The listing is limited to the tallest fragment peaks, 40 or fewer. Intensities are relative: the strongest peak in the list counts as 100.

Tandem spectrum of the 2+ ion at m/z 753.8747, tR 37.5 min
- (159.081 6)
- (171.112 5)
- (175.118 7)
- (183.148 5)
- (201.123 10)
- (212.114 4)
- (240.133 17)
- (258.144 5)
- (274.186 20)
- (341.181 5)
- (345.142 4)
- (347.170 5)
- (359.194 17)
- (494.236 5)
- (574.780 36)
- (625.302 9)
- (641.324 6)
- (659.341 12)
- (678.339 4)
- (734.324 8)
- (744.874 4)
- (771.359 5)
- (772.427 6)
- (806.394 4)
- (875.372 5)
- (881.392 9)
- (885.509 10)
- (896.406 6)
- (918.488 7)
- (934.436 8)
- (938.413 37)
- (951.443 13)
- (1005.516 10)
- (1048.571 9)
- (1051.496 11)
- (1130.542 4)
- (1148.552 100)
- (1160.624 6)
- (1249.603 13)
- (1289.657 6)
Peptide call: GTVTPLGFSEEDVR
Match probability: 99%
Modifications: none | Calculated mass: 1505.7362 Da | Measured neutral mass: 1505.735 Da | Order not shown by the fragments: G1-V3, S9-D12
Labelled peaks:
- (159.081 6) unassigned
- (171.112 5) LG internal
- (175.118 7) y1+
- (183.148 5) unassigned
- (201.123 10) TV internal
- (212.114 4) unassigned
- (240.133 17) b3-H2O+
- (258.144 5) b3+
- (274.186 20) y2+
- (341.181 5) b4-H2O+
- (345.142 4) unassigned
- (347.170 5) unassigned
- (359.194 17) b4+
- (494.236 5) unassigned
- (574.780 36) y10++
- (625.302 9) y11++
- (641.324 6) unassigned
- (659.341 12) unassigned
- (678.339 4) unassigned
- (734.324 8) y6+
- (744.874 4) p-H2O++
- (771.359 5) unassigned
- (772.427 6) unassigned
- (806.394 4) unassigned
- (875.372 5) unassigned
- (881.392 9) y7+
- (885.509 10) unassigned
- (896.406 6) unassigned
- (918.488 7) unassigned
- (934.436 8) unassigned
- (938.413 37) y8+
- (951.443 13) unassigned
- (1005.516 10) unassigned
- (1048.571 9) unassigned
- (1051.496 11) y9+
- (1130.542 4) y10-H2O+
- (1148.552 100) y10+
- (1160.624 6) unassigned
- (1249.603 13) y11+
- (1289.657 6) unassigned

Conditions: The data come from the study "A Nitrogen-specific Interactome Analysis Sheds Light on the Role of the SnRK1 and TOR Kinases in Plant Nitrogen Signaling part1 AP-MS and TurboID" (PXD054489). Sample origin: Arabidopsis thaliana. AP-MS: IgG magnetic bead purification of GSrhino baits, on-bead Trypsin/Lys-C digest. PL-MS: TurboID biotinylation, streptavidin enrichment under denaturing conditions, on-bead digest plus acid elution. Nano-LC on 50 cm µPAC C18 column, Q Exactive DDA top5, positive mode. Recorded for this sample: strain: PSB-D cell culture; material: cell suspension culture cells. Digest: trypsin. Measured on Q Exactive.